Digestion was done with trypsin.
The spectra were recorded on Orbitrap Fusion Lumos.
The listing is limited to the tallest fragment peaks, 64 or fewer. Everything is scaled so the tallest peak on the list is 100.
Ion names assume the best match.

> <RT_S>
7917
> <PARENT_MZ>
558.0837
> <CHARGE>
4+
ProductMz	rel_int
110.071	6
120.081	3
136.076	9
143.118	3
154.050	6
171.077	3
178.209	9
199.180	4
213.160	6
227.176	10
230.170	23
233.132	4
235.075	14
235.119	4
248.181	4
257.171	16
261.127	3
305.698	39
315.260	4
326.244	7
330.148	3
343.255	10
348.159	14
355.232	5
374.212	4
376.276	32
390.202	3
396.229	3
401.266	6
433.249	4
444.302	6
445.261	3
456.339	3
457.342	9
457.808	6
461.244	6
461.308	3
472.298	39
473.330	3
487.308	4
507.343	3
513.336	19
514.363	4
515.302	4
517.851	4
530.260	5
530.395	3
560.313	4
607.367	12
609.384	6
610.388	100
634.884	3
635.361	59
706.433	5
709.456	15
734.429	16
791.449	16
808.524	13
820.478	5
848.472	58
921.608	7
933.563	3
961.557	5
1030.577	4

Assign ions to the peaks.
376.276 [y1+], 513.336 [y2+], 257.171 [y2++], 610.388 [y3+], 305.698 [y3++], 709.456 [y4+], 355.232 [y4++], 808.524 [y5+], 921.608 [y6+], 461.308 [y6++], 517.851 [y7++], 634.884 [y9++], 343.255 [b1+], 472.298 [b2+], 635.361 [b3+], 734.429 [b4+], 791.449 [b5+], 848.472 [b6+], 961.557 [b7+], 1030.577 [b8-H2O+], 315.260 [a1+], 444.302 [a2+], 607.367 [a3+], 706.433 [a4+], 820.478 [a6+], 933.563 [a7+], 199.180 [internal LI-CO], 213.160 [internal IV], 227.176 [internal LI], 233.132 [internal M[Oxidation]L-CO], 235.075 [internal SM[Oxidation]], 235.119 [internal PH], 261.127 [internal M[Oxidation]L], 326.244 [internal LIV], 330.148 [internal ISM[Oxidation]-H2O], 348.159 [internal ISM[Oxidation]], 374.212 [internal M[Oxidation]LI], 461.244 [internal ISM[Oxidation]L], 110.071 [imm(H)], 136.076 [imm(Y)], 230.170 [intact tag]

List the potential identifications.
[TMT6plex]-LEYVGGISM[Oxidation]LIVVPHK[TMT6plex] - near certain

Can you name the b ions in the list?
b1, b2, b3, b4, b5, b6 and b7.

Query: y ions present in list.
y1, y2, y3, y4, y5, y6, y7 and y9.

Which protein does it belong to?
Serpin domain-containing protein (SERPIND1, A0ABI8AET7), residues 344 to 359.